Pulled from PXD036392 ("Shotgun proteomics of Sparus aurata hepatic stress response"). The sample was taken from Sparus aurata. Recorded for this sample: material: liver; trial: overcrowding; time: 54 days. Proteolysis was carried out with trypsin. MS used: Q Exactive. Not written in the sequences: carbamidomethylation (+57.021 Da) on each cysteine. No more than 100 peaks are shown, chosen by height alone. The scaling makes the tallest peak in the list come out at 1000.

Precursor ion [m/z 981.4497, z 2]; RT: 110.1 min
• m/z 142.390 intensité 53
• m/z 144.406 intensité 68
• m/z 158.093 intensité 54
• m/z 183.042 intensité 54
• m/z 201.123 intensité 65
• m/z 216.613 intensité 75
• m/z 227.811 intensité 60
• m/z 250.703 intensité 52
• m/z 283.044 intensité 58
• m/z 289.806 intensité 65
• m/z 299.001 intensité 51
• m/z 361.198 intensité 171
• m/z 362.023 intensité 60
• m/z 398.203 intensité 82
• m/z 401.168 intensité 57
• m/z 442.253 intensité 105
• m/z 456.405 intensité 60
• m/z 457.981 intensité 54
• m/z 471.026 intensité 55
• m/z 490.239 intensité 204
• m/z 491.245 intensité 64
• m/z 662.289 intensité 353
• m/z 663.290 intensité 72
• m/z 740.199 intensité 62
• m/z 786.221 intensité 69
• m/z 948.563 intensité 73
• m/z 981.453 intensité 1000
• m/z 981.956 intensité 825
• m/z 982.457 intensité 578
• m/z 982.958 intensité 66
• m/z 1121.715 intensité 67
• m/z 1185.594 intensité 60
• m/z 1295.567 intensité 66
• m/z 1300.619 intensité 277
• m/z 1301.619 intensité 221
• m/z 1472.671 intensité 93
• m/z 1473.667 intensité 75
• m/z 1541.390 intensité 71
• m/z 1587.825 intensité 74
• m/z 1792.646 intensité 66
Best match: TVYFREEFLDGDEWR [probable, 85%]; alternatively anything else [unlikely, 15%]
Modified residues: none
Share of listed intensity explained: 74%
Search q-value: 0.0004
Cleavage: one end was not made by the enzyme
Stretches of unproven order: T1-V2, Y3-L9, G11-D12, W14-R15
Peak labels:
* 361.198 = y_2
* 490.239 = y_3
* 662.289 = y_5
* 201.123 = b_2
* 1185.594 = b_9
* 1300.619 = b_10
* 1472.671 = b_12
* 158.093 = y_1-NH3
* 981.453 = p(2+)
* 401.168 = internal LDGD
* 491.245 = y_3 iso1
* 663.290 = y_5 iso1
* 981.956 = p(2+) iso1
* 982.457 = p(2+) iso2
* 982.958 = p(2+) iso3
* 1301.619 = b_10 iso1
* 1473.667 = b_12 iso1